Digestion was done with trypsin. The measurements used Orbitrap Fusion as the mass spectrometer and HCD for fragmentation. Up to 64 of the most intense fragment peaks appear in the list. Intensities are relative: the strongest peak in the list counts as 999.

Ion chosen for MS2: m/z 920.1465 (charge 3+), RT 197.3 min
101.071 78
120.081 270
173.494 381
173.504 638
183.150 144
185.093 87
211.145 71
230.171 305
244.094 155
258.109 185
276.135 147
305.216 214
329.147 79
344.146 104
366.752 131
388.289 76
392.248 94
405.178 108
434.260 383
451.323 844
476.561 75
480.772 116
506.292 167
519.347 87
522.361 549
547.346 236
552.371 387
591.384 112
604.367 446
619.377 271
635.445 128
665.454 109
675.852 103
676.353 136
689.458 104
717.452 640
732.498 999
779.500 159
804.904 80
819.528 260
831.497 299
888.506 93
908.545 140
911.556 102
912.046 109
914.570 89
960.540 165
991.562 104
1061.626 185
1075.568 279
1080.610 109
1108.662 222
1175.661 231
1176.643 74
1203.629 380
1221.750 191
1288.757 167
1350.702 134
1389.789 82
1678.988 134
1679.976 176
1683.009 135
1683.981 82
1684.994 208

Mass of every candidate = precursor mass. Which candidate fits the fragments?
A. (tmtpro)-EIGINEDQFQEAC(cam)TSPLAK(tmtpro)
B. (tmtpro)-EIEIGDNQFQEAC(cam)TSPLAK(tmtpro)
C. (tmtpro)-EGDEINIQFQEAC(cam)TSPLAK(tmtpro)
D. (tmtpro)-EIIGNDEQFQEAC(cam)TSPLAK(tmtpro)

A - (tmtpro)-EIGINEDQFQEAC(cam)TSPLAK(tmtpro). Ion matches (b and y): 16 for A, 12 for B, 11 for C and 14 for D.

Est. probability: 0.99
Ions assigned: 101.071 imm. Q; 120.081 imm. F; 183.150 internal PL-CO; 185.093 internal SP; 211.145 internal PL; 244.094 internal NE; 258.109 internal QE; 276.135 internal QF; 305.216 intact tag; 329.147 internal QEA; 366.752 y4++; 405.178 internal FQE; 434.260 b1+; 451.323 y1+; 519.347 a2+; 522.361 y2+; 547.346 b2+; 604.367 b3+; 635.445 y3+; 689.458 a4+; 717.452 b4+; 732.498 y4+; 819.528 y5+; 831.497 b5+; 960.540 b6+; 1075.568 b7+; 1080.610 y7+; 1203.629 b8+; 1350.702 b9+